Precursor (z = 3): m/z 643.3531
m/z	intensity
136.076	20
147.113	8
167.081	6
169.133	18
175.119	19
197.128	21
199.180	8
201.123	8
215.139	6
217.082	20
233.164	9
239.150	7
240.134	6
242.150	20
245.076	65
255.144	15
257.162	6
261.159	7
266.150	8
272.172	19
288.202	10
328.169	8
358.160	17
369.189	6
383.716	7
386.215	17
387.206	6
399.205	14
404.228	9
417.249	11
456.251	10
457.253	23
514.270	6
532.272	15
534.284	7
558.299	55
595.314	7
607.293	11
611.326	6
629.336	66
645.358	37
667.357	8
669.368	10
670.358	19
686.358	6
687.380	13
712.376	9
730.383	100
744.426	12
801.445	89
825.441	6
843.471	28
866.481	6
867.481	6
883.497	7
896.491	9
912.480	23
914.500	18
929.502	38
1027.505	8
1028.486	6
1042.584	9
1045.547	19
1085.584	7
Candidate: QKFPSVPVMALTATANPR
Match confidence: very high, 99%
Monoisotopic mass: 1927.0350 Da; Bonds covered: 13 of 17; Protein match: RecQ-like DNA helicase BLM (BLM, P54132); Protein positions: 819-836; Neutral mass: 1927.037 Da; Stretches of unproven order: Q1-K2, P4-V6, P7-V8
Fragment matches: internal VP-CO (169.13); y1 (175.12); internal VP (197.13); internal LT (215.14); b2-H2O (239.15); b2-NH3 (240.13); y2-NH3 (255.14); b2 (257.16); y2 (272.17); internal PVM (328.17); y3-NH3 (369.19); b7-H2O++ (383.72); y3 (386.22); b3-NH3 (387.21); internal PVMA (399.21); b3 (404.23); y4 (457.25); y10-H2O++ (514.27); b10-H2O++ (534.28); y5 (558.30); y6-H2O (611.33); y6 (629.34); b6-H2O (669.37); b6-NH3 (670.36); b6 (687.38); y7-H2O (712.38); y7 (730.38); y8 (843.47); b8-NH3 (866.48); b8 (883.50); y9-H2O (896.49); y9 (914.50); y10 (1045.55); b10 (1085.58)
Probably co-isolated: DEIQGVIDEIR, charge 2, m/z 643.83; its peaks: b2 (245.08); y2 (288.20); b3 (358.16); y3 (417.25); y4 (532.27); y5 (645.36); y6 (744.43); y7 (801.45); y8 (929.50); y9 (1042.58)

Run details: The analysed material came from Homo sapiens. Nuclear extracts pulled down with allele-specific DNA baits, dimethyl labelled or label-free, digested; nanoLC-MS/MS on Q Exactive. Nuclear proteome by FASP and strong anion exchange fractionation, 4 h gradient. Sample details: strain: SNU175. The proteins had been digested by trypsin. These are HCD spectra.